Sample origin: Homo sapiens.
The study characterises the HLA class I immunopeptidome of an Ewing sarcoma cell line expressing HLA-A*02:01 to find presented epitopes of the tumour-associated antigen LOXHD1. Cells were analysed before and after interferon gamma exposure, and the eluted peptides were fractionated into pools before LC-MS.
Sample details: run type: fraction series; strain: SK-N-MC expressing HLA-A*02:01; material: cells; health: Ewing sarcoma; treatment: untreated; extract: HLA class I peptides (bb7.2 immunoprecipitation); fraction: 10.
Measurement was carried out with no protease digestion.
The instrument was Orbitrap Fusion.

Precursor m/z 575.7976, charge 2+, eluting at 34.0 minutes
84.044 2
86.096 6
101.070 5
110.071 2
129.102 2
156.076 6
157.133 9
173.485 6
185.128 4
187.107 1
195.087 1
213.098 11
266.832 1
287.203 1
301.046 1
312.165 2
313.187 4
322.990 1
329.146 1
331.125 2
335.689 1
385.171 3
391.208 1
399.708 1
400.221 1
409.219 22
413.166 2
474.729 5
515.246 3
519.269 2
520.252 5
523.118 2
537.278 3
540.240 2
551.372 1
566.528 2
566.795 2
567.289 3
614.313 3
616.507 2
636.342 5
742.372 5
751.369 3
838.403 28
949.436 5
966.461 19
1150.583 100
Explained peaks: 156.076 (y1); 213.098 (y2); 312.165 (y3); 409.219 (y4); 537.278 (y5); 636.342 (y6); 751.369 (y7); 838.403 (y8); 966.461 (y9); 185.128 (b2); 313.187 (b3); 400.221 (b4); 515.246 (b5); 614.313 (b6); 742.372 (b7); 195.087 (y2-H2O); 391.208 (y4-H2O); 520.252 (y5-NH3); 949.436 (y9-NH3); 474.729 (y9-H2O++); 157.133 (a2); 566.795 (precursor-H2O++); 1150.583 (precursor); 331.125 (internal-QSD); 84.044 (immonium Q-NH3); 86.096 (immonium L/I); 101.070 (immonium Q); 110.071 (immonium H)
Shortlist: {"ALQSDVQPVGH": "very high, 99%"}
Mass error: +2.4 ppm
Cleavages seen: 9 of 10
Source protein: Zinc finger RNA-binding protein (ZFR, Q96KR1)
Residues: 556-566